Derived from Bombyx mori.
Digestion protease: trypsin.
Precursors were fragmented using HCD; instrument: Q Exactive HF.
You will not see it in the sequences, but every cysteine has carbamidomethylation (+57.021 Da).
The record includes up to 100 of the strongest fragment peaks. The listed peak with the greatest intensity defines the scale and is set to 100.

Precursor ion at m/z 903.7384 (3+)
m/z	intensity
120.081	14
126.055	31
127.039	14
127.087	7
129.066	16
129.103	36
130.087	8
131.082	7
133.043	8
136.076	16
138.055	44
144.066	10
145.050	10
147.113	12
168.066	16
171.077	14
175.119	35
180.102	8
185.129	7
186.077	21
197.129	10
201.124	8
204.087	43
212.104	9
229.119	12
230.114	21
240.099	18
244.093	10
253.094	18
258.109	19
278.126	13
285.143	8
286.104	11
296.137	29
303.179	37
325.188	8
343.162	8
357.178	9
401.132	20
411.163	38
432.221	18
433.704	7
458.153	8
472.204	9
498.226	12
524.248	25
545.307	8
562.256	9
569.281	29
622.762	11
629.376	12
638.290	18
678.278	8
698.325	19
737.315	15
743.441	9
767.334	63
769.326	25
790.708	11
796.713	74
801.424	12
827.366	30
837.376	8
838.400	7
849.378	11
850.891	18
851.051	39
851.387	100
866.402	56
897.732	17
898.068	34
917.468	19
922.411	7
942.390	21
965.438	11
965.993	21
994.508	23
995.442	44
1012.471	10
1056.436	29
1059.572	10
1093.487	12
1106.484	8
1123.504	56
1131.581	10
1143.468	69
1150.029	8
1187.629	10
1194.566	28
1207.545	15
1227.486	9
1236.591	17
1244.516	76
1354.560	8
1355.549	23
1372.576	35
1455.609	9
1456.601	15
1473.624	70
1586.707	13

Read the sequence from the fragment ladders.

The precursor appears at m/z 903.7384 with charge 3+; its neutral mass is 2708.193 Da.

y series read C-terminus first; origin at water plus a proton (19.018):
y1 175.119: +156.101 = R
y2 303.179: +128.060 = Q
y3 432.221: +129.042 = E
y4 569.281: +137.060 = H
y5 698.325: +129.044 = E
y6 827.366: +129.041 = E
y7 942.390: +115.024 = D
y8 1056.436: +114.046 = N
y9 1143.468: +87.032 = S
y10 1244.516: +101.048 = T
y11 1372.576: +128.060 = Q
y12 1473.624: +101.048 = T
y13 1586.707: +113.083 = L/I
From the end of the y ladder to the whole peptide (MH+): 1122.49 = an unread stretch

b ions in order from the N-terminus, measured from a proton (1.007):
b? 296.137: +295.130 = an unread stretch
b? 411.163: +115.026 = D
b? 524.248: +113.085 = L/I
b? 638.290: +114.042 = N
b? 767.334: +129.044 = E
b? 866.402: +99.068 = V
b? 995.442: +129.040 = E
b? 1123.504: +128.062 = Q
b? 1236.591: +113.087 = L/I

So far the sequence reads [295.130 Da]DLNEVEQLTQTSNDEEHEQR, with masses in place of the unread parts. Read L as L or I.

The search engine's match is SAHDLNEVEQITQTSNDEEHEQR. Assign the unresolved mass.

295.130: SAH, 295.128 by calculation
Whole peptide: calculated 2708.191 Da, measured 2708.193.

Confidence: 0.99
Identified fragments: 851.387 = y21 3+ M+1 | 1244.516 = y10 | 1473.624 = y12 | 1143.468 = y9 | 767.334 = b7 | 866.402 = b8 | 1123.504 = b10 | 995.442 = b9 | 851.051 = y21 3+ | 411.163 = b4 | 303.179 = y2 | 175.119 = y1 | 1372.576 = y11 | 898.068 = prec-NH3 3+ | 827.366 = y6 | 1056.436 = y8 | 569.281 = y4 | 296.137 = b3 | 524.248 = b5 | 1355.549 = y11-NH3 | 230.114 = int. TQ | 942.390 = y7 | 258.109 = int. EQ | 698.325 = y5 | 240.099 = int. EQ-H2O | 432.221 = y3 | 638.290 = b6 | 253.094 = int. HD | 897.732 = prec-H2O 3+ | 1236.591 = b11 | 1207.545 = y20 2+ | 737.315 = y12 2+ | 1456.601 = y12-NH3 | 1586.707 = y13 | 278.126 = b3-H2O | 229.119 = int. DL | 1093.487 = y18 2+ | 498.226 = b9 2+ | 622.762 = y10 2+ | 849.378 = b8-NH3 | 244.093 = int. NE | 472.204 = int. DLNE | 357.178 = int. LNE | 562.256 = b10 2+ | 1455.609 = y12-H2O | 212.104 = int. TQ-H2O | 1227.486 = y10-NH3 | 1354.560 = y11-H2O | 1106.484 = b10-NH3 | 285.143 = y4 2+ | 678.278 = y11-NH3 2+ | 201.124 = int. DL-CO | 343.162 = int. DLN | 1150.029 = y19 2+ | 922.411 = y15 2+ | 131.082 = a2 | 433.704 = b8 2+